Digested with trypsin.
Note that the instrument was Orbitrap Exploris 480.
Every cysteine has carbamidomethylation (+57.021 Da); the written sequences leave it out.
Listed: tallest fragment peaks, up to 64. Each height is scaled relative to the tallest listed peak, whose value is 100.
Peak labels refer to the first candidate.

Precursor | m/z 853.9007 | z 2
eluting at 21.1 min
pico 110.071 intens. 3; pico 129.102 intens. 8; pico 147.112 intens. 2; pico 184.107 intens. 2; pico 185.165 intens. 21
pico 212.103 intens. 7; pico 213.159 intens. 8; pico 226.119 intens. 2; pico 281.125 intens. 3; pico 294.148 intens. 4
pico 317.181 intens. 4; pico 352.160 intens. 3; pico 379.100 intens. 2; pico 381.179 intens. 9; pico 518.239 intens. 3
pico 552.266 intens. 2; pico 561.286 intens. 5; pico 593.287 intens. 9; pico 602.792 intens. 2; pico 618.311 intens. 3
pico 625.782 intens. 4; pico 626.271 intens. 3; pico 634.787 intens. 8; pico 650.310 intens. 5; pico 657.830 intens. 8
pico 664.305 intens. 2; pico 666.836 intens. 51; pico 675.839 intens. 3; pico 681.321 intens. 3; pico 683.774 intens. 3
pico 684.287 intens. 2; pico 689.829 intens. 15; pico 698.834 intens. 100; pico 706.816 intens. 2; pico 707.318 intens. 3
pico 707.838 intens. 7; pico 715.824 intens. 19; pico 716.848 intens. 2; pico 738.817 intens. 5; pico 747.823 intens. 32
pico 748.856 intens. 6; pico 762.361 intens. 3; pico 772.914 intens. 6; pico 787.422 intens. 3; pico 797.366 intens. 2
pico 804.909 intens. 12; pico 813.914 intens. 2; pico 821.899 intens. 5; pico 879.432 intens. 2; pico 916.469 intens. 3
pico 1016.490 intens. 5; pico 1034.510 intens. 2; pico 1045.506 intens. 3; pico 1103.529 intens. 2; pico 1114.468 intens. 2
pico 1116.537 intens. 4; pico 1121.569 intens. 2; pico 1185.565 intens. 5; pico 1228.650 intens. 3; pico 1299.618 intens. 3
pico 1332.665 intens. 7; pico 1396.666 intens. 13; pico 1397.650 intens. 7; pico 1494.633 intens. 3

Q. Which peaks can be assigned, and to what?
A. 147.112 (y1), 294.148 (y2), 381.179 (y3), 518.239 (y4), 787.422 (y6), 916.469 (y7), 1045.506 (y8), 1116.537 (y9), 1494.633 (y12), 747.823 (y12²⁺), 213.159 (b2), 129.102 (y1-H2O), 317.181 (y3-CH4SO), 1185.565 (y10-H3PO4), 593.287 (y10-H3PO4²⁺), 1299.618 (y11-H3PO4), 650.310 (y11-H3PO4²⁺), 1396.666 (y12-H3PO4), 698.834 (y12-H3PO4²⁺), 715.824 (y12-CH4SO²⁺), 738.817 (y12-H2O²⁺), 1228.650 (b11-H3PO4), 185.165 (a2), 804.909 (precursor-H3PO4²⁺), 821.899 (precursor-CH4SO²⁺), 184.107 (internal PN-CO), 212.103 (internal PN), 379.100 (internal PNS[+79.9663]), 110.071 (immonium H)

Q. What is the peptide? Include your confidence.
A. IVPNS[+79.9663]AEERLHSM[+15.9949]K
Confidence: 99%
Also possible: none found

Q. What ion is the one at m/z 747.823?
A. Ion y12²⁺ is the peak at m/z 747.823: the last 12 residues (PNSAEERLHSMK), charge 2+.

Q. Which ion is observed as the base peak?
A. m/z 698.834 is y12-H3PO4²⁺: the last 12 residues (PNSAEERLHSMK), charge 2+ after loss of phosphoric acid.